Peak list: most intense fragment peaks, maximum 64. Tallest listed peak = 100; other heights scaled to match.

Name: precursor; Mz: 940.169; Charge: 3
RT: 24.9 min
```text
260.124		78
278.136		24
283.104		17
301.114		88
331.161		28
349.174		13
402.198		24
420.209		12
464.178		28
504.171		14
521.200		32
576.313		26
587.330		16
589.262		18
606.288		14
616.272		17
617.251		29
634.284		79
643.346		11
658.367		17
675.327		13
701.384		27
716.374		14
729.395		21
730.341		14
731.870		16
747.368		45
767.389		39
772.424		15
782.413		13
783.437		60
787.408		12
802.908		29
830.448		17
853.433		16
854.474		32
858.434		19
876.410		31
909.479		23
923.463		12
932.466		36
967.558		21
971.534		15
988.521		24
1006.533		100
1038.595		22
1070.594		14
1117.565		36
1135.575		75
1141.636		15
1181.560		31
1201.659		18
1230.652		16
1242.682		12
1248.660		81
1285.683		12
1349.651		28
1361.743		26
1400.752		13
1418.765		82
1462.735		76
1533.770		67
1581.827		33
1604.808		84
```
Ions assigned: b5 576.313, b7 772.424, b12 1285.683, b12^2 643.346, y6-18 716.374
Proposed sequence: KYNVAPVSSPIEVQYAIAPGTAM(cam)VQK
Certainty: 0.30
Close rivals: MSRFATIDVGSNSVLLLVAERTPEGR 0.05
The fragments do not clearly separate these candidates.
Neutral mass: 2817.485 Da

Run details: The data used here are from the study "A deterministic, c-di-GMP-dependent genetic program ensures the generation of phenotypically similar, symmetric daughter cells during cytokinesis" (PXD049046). Species of origin: Myxococcus xanthus. Sample conditions: material: cells; treatment: biotin 100 µM and cephalexin 35 µg/ml; time: 4 h; medium: 1% CTT liquid medium; extract: streptavidin enrichment of biotinylated proteins, on-bead tryptic digest. Digest: trypsin. Instrument: Orbitrap Exploris 480; fragmentation: HCD.